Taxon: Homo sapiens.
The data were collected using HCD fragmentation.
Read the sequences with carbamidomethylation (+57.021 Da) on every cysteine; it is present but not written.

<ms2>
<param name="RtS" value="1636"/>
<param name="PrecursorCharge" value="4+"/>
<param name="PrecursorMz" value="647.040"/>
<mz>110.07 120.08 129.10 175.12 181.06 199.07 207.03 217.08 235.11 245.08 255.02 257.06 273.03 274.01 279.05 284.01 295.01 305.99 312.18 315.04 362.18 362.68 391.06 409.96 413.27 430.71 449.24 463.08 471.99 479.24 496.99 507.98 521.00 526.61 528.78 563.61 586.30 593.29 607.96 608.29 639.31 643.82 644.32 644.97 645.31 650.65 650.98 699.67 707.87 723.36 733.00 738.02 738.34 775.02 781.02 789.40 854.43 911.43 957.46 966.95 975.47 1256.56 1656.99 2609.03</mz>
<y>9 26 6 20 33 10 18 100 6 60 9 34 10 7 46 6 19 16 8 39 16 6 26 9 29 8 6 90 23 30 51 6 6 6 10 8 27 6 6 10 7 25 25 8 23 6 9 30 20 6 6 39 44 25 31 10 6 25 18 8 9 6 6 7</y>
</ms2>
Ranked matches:
1. DEEDFQDEYKTEVPHHHHHR (prob. 99%)
Chemical formula: C111H153N35O38
Calculated monoisotopic mass: 2584.1116 Da
Species: Homo sapiens
Measured neutral mass: 2584.131 Da
Identified fragments:
217.08 a(2)
245.08 b(2)
738.02 y(17)^3
781.02 y(18)^3
479.24 y(7)^2
699.67 y(16)^3
586.30 y(4)
120.08 immonium F
644.32 y(10)^2 iso1
911.43 y(14)^2
643.82 y(10)^2
707.87 y(11)^2
175.12 y(1)
957.46 y(7)
362.18 y(5)^2
608.29 y(14)^3 iso1
789.40 y(12)^2
528.78 y(8)^2
110.07 immonium H
650.98 y(15)^3 iso1
975.47 y(15)^2
430.71 y(6)^2
312.18 y(2)
966.95 y(15)-NH3^2
723.36 y(5)
526.61 y(12)^3
449.24 y(3)
593.29 y(9)^2
650.65 y(15)^3
607.96 y(14)^3